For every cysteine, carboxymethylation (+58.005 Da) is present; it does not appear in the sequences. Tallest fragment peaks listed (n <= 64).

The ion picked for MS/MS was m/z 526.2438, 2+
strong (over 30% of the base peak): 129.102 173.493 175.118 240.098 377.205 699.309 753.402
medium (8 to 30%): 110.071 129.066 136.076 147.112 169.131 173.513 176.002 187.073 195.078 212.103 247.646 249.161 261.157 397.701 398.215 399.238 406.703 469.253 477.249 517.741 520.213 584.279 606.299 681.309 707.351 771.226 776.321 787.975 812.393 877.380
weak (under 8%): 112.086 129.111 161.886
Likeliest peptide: (-17.03)-QQLDDAHNK (0.99)
PTMs: cyclisation to pyroglutamate on the N-terminus; Calculated monoisotopic mass: 1050.4730 Da; Explained intensity: 35%; Protein match: Ankyrin repeat domain-containing protein 26 (ANKRD26, Q9UPS8); Organism: Homo sapiens
What each peak is: 147.112 y1; 261.157 y2; 398.215 y3; 469.253 y4; 584.279 y5; 699.309 y6; 812.393 y7; 406.703 y7 2+; 240.098 b2; 129.102 y1-H2O; 212.103 a2; 110.071 Imm-H

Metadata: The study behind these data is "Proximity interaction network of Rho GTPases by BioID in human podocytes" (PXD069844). Sample species: Homo sapiens. BioID proximity labelling in immortalized human podocytes with BirA-tagged RhoA, Rac1 and Cdc42 baits. Baits cover wild-type, nucleotide-free and constitutively active forms to map interactors of each nucleotide state. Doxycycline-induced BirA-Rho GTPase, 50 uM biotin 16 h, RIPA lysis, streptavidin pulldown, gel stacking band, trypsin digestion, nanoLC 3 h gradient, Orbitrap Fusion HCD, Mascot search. Experimental condition: material: immortalized podocytes, streptavidin pulldown; treatment: BioID bait Cdc42; genotype: wild type. Proteins were proteolysed with trypsin. Acquisition instrument: Orbitrap Fusion.